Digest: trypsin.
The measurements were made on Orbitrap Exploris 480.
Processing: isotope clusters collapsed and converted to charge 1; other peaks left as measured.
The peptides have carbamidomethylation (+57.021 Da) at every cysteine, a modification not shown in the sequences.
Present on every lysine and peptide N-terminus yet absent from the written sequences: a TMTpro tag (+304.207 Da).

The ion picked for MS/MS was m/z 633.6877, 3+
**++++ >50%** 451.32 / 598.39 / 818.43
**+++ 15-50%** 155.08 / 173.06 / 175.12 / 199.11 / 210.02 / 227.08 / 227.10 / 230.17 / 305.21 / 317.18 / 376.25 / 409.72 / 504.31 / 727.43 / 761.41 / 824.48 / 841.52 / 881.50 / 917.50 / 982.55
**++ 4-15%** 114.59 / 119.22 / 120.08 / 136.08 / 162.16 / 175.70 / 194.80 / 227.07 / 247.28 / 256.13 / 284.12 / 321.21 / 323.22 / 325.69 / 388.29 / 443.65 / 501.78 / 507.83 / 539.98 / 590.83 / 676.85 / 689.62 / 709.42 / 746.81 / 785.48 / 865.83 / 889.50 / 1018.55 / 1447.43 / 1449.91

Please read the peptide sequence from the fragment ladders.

The precursor has m/z 633.6877 and charge 3+, which gives a neutral mass of 1898.041 Da.

y ladder as read from the C-terminus, with water plus a proton (19.018) as the base:
y1 451.32: +432.30 = K(+304.21)
y2 598.39: +147.07 = F
y3 727.43: +129.04 = E
y4 824.48: +97.05 = P
y5 881.50: +57.02 = G
y6 982.55: +101.05 = T
From the end of the y ladder to the whole peptide (MH+): 916.50 = an open gap

Series: b; read from: N-terminus; start: a proton (1.007):
b1 376.25: +375.24 = A with the terminal +304.21
b2 504.31: +128.06 = Q
b4 761.41: +257.10 = a mass that would fit A + W, or C(+57.02) + P, or E + Q
b5 818.43: +57.02 = G
b6 917.50: +99.07 = V
b7 1018.55: +101.05 = T

So far the sequence reads AQ[gap 257.10]GVTGPEFK, with masses in place of the unread parts.

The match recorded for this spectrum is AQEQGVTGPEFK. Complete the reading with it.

257.10 = EQ (calculated 257.101)
Calculated mass 1898.039 Da; observed 1898.041 Da.

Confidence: confident, 99%
Fragment ions:
m/z 451.32: y1 +K
m/z 598.39: y2 +F
m/z 727.43: y3 +E
m/z 824.48: y4 +P
m/z 881.50: y5 +G
m/z 982.55: y6 +T
m/z 376.25: b1 +A
m/z 504.31: b2 +Q
m/z 761.41: b4 +EQ
m/z 818.43: b5 +G
m/z 917.50: b6 +V
m/z 1018.55: b7 +T
m/z 709.42: y3-18
m/z 889.50: a6
m/z 155.08: internal GP
m/z 199.11: internal PE-28
m/z 227.10: internal PE
m/z 256.13: internal TGP
m/z 284.12: internal GPE
m/z 120.08: Imm-F
m/z 305.21: cleaved tag